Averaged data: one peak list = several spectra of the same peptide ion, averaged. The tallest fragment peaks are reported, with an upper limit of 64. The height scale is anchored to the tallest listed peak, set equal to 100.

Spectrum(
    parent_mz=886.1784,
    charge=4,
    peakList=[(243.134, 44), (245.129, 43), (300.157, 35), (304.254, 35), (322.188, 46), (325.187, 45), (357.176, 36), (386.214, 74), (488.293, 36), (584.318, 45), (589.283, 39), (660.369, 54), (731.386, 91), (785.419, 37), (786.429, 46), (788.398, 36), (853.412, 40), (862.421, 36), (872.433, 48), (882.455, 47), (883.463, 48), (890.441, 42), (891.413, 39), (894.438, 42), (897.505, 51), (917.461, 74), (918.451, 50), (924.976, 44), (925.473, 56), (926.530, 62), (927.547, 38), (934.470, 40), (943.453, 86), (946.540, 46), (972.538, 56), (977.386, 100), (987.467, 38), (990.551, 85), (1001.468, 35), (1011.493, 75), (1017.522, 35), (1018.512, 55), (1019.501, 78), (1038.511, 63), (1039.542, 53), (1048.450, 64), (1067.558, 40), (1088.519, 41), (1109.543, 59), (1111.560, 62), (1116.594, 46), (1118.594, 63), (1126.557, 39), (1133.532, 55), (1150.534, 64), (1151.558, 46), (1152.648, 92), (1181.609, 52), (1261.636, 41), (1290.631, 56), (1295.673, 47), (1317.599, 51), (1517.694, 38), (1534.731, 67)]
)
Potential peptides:
  VGMTQQQVAYALGTPLM[+15.9949]SDPFGTNTWFYVFR [0.90]
Molecular formula: C163H237N39O46S2
Bond coverage: 9 of 30
Taxon: Escherichia coli
Peaks accounted for:
y2 322.188
y4 584.318
y5 731.386
b8 872.433
y6 917.461
y6 isotope 918.451
b9-H2O 925.473
b9 943.453
y7-NH3 1001.468
y7 1018.512
y17-H2O++ 1038.511
b10-H2O 1088.519
y19++ 1126.557
b12 1290.631
y12-NH3 1517.694
y12 1534.731

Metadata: Taxonomy: Escherichia coli. These are HCD spectra.